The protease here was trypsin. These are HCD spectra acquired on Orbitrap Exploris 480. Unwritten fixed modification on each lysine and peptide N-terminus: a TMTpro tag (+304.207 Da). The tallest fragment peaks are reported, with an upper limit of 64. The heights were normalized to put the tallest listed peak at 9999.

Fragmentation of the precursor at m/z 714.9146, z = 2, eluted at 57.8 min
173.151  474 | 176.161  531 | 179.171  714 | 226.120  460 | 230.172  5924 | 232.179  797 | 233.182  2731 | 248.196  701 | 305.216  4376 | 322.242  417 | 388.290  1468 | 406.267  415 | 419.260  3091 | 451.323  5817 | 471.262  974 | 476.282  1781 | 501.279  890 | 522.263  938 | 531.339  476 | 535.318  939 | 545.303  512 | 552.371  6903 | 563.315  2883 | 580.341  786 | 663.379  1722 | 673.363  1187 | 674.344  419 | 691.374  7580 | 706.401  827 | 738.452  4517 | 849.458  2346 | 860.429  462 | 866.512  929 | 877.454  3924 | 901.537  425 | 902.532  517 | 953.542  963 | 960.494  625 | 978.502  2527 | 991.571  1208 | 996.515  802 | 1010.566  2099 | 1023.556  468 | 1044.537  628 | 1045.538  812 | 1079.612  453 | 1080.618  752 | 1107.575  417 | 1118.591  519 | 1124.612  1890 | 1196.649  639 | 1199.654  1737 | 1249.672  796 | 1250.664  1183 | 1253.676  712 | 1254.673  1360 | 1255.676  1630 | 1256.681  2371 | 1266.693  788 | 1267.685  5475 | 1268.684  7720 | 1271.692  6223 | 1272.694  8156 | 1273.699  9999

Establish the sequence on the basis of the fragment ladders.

From precursor m/z 714.9146 and charge 2+, the neutral mass comes to 1427.815 Da.

Starting from water plus a proton (19.018), the y series reads from the C-terminus:
y1 451.323: +432.305 = K(+304.21)
y2 552.371: +101.048 = T
y3 738.452: +186.081 = W
y4 866.512: +128.060 = Q
y5 953.542: +87.030 = S
y6 1010.566: +57.024 = G
Delta mass, final y ion to intact peptide (MH+): 418.26 = N with the terminal +304.21

Here is the b series, read from the N-terminus and starting from a proton (1.007):
b1 419.260: +418.253 = N with the terminal +304.21
b2 476.282: +57.022 = G
b3 563.315: +87.033 = S
b4 691.374: +128.059 = Q
b5 877.454: +186.080 = W
b6 978.502: +101.048 = T
Gap between the last b ion and the whole peptide (MH+, less water): 432.31 = K(+304.21)

The peptide NGSQWTK is the match, with a theoretical mass of 1427.802 Da.

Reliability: 0.99
Ion assignments: 305.216 whole tag, 419.260 b1, 451.323 y1, 476.282 b2, 535.318 a3, 545.303 b3-H2O, 552.371 y2, 563.315 b3, 663.379 a4, 673.363 b4-H2O, 674.344 b4-NH3, 691.374 b4, 706.401 precursor-NH3²⁺, 738.452 y3, 849.458 a5, 860.429 b5-NH3, 866.512 y4, 877.454 b5, 953.542 y5, 960.494 b6-H2O, 978.502 b6, 1010.566 y6